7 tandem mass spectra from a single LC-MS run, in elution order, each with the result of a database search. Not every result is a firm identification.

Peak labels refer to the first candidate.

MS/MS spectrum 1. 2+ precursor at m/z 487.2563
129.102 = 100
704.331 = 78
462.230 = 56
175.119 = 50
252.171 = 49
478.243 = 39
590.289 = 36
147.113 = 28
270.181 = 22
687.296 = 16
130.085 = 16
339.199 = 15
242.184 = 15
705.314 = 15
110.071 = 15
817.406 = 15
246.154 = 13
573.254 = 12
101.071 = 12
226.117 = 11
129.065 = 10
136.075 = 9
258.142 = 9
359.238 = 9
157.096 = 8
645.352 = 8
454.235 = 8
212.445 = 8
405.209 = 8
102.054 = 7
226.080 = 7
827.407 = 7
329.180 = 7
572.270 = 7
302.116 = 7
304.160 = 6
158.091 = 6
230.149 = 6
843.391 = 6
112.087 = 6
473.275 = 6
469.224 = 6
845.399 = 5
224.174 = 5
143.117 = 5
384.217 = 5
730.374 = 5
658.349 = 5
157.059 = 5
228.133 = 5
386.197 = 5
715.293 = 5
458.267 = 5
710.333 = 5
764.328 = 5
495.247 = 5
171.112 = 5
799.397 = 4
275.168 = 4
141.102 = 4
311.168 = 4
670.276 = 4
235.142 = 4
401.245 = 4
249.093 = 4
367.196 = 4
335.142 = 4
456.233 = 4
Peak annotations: 175.12 (y1); 304.16 (y2); 405.21 (y3); 462.23 (y4); 590.29 (y5); 704.33 (y6); 817.41 (y7); 157.10 (b1); 270.18 (b2); 799.40 (b7); 158.09 (y1-17); 252.17 (b2-18); 367.20 (b3-17); 129.10 (a1); 242.18 (a2); 228.13 (int(LN)); 101.07 (immonium Q); 102.05 (immonium E); 112.09 (immonium R-17)
Putative peptide: (+27.99)-KLNQGTER
P(correct): 85%
Monoisotopic mass: 972.4989 Da; Matched intensity: 55%

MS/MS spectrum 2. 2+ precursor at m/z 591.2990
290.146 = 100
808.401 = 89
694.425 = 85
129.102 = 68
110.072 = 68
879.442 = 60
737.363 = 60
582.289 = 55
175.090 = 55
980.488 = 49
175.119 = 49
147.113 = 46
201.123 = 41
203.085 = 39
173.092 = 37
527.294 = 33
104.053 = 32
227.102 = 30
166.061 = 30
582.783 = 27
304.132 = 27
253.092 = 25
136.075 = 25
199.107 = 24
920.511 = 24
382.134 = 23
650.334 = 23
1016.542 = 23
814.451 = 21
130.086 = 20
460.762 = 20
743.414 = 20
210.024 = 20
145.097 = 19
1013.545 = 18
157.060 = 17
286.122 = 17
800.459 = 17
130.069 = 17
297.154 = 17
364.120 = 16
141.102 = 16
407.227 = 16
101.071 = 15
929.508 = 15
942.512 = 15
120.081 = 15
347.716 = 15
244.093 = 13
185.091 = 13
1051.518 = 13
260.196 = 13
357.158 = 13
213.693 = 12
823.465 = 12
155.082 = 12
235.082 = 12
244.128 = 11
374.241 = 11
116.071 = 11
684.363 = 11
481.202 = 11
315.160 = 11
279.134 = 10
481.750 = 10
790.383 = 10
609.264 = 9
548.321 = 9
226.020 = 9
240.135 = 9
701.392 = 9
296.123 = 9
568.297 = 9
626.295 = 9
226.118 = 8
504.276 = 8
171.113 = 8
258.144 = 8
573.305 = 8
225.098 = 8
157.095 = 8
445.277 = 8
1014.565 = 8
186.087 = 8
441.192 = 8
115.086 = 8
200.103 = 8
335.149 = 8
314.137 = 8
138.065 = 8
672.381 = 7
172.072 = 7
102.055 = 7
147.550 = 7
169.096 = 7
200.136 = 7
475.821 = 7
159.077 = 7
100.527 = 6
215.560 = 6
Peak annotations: 147.11 (y1); 260.20 (y2); 374.24 (y3); 445.28 (y4); 701.39 (y6); 800.46 (y7); 929.51 (y8); 1016.54 (y9); 166.06 (b1); 253.09 (b2); 382.13 (b3); 481.20 (b4); 609.26 (b5); 129.10 (y1-18); 130.09 (y1-17); 684.36 (y6-17); 235.08 (b2-18); 364.12 (b3-18); 138.07 (a1); 225.10 (a2); 582.29 (p-18^2); 582.78 (p-17^2); 101.07 (immonium Q); 102.06 (immonium E); 110.07 (immonium H)
Putative peptide: (+27.99)-HSEVQQANLK
P(correct): 85%
Monoisotopic mass: 1180.5837 Da; Matched intensity: 27%

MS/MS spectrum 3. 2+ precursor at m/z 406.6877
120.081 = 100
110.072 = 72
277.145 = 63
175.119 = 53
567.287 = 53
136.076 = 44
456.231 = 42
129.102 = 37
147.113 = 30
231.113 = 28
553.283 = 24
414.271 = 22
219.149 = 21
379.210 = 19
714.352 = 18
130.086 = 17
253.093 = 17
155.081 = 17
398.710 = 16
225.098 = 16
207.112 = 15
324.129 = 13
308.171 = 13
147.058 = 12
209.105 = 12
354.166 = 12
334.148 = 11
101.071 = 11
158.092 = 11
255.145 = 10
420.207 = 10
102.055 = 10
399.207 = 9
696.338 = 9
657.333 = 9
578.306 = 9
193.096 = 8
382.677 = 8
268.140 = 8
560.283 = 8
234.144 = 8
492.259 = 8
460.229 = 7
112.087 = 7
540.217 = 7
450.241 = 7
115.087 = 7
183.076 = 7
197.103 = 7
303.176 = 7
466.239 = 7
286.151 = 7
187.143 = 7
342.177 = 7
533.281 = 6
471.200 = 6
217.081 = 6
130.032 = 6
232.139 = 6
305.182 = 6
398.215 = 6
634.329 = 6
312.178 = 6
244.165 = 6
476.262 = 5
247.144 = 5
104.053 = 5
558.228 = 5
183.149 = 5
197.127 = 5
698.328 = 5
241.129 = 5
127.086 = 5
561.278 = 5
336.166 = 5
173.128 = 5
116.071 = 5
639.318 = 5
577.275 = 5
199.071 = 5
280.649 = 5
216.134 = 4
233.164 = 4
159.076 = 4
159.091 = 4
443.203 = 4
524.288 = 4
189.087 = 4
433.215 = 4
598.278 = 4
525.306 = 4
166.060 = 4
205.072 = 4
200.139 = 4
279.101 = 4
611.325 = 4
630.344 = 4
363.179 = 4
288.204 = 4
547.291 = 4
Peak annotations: none
Putative peptide: no confident match

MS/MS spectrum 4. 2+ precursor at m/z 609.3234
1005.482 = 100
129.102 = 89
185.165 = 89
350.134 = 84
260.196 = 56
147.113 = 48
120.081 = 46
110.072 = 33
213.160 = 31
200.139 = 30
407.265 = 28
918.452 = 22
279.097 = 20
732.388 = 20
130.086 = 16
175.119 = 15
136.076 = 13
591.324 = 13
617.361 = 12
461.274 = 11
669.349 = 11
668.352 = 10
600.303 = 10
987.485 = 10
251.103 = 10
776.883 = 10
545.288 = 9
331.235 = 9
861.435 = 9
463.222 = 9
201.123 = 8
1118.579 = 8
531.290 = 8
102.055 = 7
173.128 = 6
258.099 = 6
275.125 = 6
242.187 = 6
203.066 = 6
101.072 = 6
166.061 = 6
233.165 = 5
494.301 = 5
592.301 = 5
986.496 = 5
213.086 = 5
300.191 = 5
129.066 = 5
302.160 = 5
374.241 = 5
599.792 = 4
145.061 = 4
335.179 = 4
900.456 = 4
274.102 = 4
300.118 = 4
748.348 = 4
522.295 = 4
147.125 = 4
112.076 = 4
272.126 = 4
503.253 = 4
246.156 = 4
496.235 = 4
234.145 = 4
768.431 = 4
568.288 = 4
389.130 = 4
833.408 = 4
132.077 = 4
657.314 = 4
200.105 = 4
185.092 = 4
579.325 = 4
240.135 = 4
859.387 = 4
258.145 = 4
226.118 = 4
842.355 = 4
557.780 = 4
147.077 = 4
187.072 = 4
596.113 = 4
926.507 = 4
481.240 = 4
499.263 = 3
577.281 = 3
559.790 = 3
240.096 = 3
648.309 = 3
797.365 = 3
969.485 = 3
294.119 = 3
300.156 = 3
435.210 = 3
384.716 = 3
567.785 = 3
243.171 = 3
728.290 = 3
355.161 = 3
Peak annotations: 147.11 (y1); 260.20 (y2); 374.24 (y3); 461.27 (y4); 617.36 (y5); 732.39 (y6); 861.44 (y7); 918.45 (y8); 1005.48 (y9); 1118.58 (y10); 559.79 (y10^2); 213.16 (b2); 300.19 (b3); 129.10 (y1-18); 130.09 (y1-17); 242.19 (y2-18); 243.17 (y2-17); 185.17 (a2); 240.14 (int(LSG-18)); 258.15 (int(LSG)); 274.10 (int(SGE)); 389.13 (int(SGED)); 102.06 (immonium E)
Putative peptide: VLSGEDK(+27.99)SNIK
P(correct): 85%
Monoisotopic mass: 1216.6299 Da; Matched intensity: 47%

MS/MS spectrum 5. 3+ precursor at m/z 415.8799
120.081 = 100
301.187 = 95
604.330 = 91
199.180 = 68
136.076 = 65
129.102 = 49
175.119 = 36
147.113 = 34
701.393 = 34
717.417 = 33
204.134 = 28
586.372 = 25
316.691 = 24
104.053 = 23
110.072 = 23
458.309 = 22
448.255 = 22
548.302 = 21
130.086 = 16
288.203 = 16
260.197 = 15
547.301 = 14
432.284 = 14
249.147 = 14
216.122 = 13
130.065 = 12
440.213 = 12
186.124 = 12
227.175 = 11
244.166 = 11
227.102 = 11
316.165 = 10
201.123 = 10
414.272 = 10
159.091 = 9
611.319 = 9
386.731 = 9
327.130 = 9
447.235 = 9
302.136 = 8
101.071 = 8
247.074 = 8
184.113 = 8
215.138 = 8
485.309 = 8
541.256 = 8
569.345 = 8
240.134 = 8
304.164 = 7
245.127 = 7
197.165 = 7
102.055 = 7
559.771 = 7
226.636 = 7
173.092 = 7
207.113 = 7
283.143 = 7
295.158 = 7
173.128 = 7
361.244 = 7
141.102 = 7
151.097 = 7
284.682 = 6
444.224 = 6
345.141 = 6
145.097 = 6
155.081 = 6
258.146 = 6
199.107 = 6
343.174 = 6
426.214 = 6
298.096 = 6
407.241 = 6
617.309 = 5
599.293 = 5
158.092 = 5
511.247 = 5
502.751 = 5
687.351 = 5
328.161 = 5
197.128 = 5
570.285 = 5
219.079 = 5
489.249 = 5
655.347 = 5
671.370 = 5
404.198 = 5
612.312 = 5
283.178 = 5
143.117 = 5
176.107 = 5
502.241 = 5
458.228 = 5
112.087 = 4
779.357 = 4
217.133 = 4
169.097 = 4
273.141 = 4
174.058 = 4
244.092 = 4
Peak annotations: 147.11 (y1); 204.13 (y2); 301.19 (y3); 151.10 (y3^2); 448.26 (y4); 611.32 (y5); 447.24 (b3); 129.10 (y1-18); 130.09 (y1-17); 186.12 (y2-18); 283.18 (y3-18); 316.17 (b2-17); 158.09 (b2-18^2); 617.31 (b5-18); 541.26 (b9-18^2); 120.08 (immonium F); 136.08 (immonium Y)
Putative peptide: FK(+57.02)NSTYFPGK
P(correct): 45%
Also possible: (+57.02)-FKNSTYFPGK (prob. 30%)
The peaks do not settle the modification site.

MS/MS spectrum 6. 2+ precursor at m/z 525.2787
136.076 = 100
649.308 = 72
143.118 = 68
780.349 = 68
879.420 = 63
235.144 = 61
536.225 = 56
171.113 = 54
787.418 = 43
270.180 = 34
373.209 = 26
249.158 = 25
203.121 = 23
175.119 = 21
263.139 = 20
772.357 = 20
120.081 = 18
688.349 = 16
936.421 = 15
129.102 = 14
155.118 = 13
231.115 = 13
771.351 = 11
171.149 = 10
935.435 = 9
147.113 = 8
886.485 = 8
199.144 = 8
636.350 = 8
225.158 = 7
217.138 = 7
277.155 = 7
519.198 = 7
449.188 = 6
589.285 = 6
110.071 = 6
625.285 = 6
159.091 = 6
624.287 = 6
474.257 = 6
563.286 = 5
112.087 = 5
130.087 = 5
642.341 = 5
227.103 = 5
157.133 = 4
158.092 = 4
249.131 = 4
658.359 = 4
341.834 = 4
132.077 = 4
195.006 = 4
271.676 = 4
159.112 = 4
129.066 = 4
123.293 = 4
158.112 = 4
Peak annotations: 147.11 (y1); 373.21 (y3); 474.26 (y4); 589.29 (y5); 688.35 (y6); 787.42 (y7); 886.49 (y8); 263.14 (b2); 129.10 (y1-18); 130.09 (y1-17); 235.14 (a2); 136.08 (immonium Y)
Putative peptide: YVVVS(+27.99)TPEK
P(correct): 85%
Monoisotopic mass: 1048.5441 Da; Matched intensity: 30%

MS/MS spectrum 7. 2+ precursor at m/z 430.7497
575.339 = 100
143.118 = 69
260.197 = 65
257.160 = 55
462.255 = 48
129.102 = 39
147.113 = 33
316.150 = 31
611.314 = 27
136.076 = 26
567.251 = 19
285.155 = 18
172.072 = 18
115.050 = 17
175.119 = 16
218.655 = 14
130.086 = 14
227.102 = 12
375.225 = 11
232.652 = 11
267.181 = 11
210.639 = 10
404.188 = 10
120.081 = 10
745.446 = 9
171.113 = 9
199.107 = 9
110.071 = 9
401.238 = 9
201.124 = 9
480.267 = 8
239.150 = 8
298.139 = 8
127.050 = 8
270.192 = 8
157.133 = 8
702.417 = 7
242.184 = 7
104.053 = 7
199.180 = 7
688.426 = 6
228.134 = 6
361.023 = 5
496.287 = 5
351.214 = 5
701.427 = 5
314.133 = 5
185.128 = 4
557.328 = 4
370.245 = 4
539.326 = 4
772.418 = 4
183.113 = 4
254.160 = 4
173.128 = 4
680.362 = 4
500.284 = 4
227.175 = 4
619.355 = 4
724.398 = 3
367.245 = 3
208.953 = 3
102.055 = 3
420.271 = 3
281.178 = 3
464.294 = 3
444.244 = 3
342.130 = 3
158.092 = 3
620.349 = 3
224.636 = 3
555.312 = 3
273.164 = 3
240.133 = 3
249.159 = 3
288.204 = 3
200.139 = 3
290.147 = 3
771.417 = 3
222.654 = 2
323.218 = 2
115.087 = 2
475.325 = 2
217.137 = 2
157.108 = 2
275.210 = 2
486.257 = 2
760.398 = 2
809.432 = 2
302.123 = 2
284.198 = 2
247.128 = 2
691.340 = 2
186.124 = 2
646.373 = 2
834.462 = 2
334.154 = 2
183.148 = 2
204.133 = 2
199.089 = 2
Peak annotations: 147.11 (y1); 260.20 (y2); 375.23 (y3); 462.26 (y4); 575.34 (y5); 688.43 (y6); 745.45 (y7); 115.05 (b2); 172.07 (b3); 285.16 (b4); 129.10 (y1-18); 130.09 (y1-17); 242.18 (y2-18); 444.24 (y4-18); 557.33 (y5-18); 257.16 (a4); 228.13 (int(GGI)); 284.20 (int(GII)); 298.14 (int(ISD-18)); 316.15 (int(ISD))
Putative peptide: GGGIISDLK selected as M+1
P(correct): 99%
Monoisotopic mass: 858.4811 Da; Matched intensity: 49%

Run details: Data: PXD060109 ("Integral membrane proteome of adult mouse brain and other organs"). Source organism: Mus musculus. Sample details: genotype: wild type; material: spleen; extract: integral membrane fraction (carbonate-extracted); time: adult. The proteins underwent trypsin digestion.